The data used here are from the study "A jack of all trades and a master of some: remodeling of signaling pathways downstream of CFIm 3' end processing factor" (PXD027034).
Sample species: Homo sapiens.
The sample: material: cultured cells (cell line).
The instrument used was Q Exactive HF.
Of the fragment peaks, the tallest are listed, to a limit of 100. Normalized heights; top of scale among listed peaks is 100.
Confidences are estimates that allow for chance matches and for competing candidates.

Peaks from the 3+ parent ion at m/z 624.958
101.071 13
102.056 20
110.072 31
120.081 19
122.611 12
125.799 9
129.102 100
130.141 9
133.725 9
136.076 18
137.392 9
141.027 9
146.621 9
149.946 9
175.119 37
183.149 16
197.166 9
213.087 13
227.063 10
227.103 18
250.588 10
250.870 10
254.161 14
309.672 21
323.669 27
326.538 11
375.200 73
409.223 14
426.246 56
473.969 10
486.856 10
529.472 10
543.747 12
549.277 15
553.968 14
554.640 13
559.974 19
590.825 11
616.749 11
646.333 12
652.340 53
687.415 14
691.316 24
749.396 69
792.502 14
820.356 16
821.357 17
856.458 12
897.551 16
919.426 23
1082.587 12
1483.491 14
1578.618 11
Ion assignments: none made
Best match: no reliable match
Neutral mass: 1871.852 Da